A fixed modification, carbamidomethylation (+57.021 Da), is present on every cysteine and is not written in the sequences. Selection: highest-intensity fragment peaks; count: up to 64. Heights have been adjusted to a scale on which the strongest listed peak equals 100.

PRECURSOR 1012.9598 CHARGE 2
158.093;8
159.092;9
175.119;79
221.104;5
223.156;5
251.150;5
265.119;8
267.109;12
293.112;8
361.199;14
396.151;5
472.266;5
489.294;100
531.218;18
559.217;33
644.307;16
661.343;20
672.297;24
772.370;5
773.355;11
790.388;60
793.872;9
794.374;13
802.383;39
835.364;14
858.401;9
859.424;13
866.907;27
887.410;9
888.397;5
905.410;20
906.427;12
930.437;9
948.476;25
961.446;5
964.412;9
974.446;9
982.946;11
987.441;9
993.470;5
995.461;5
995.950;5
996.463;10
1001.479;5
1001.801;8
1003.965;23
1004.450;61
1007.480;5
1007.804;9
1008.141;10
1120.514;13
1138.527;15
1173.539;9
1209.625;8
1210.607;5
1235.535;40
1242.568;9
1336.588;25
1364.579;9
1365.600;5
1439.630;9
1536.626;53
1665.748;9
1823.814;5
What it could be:
#1 YEEHLYERDEGDKWR 0.99
Modified residues: none
Elemental formula: C89H125N25O30
Matched intensity: 76%
Backbone bonds with an ion: 12 of 14
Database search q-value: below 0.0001
Protein's organism: Schistosoma japonicum
Measured neutral mass: 2023.905 Da
Labelled peaks: 175.119 is y1+ | 361.199 is y2+ | 489.294 is y3+ | 661.343 is y5+ | 790.388 is y6+ | 905.410 is y7+ | 802.383 is y12++ | 866.907 is y13++ | 293.112 is b2+ | 559.217 is b4+ | 672.297 is b5+ | 835.364 is b6+ | 964.412 is b7+ | 1120.514 is b8+ | 1235.535 is b9+ | 1364.579 is b10+ | 1536.626 is b12+ | 158.093 is y1-NH3+ | 472.266 is y3-NH3+ | 772.370 is y6-H2O+ | 773.355 is y6-NH3+ | 887.410 is y7-H2O+ | 1173.539 is y9-NH3+ | 1336.588 is y10-NH3+ | 793.872 is y12-NH3++ | 858.401 is y13-NH3++ | 265.119 is a2+ | 531.218 is a4+ | 644.307 is a5+ | 1004.450 is p-NH3++ | 223.156 is int HL-CO | 251.150 is int HL | 267.109 is int EH | 396.151 is int EEH | 159.092 is imm(W) | 794.374 is y12-NH3++ 13C

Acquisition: Species sampled: Homo sapiens. The sample: material: in vitro kinase reaction (recombinant GST-HIF1a); treatment: kinase: PLK1 T210D (active). Proteins were subjected to digestion with trypsin. Instrument: Q Exactive; fragmentation: HCD.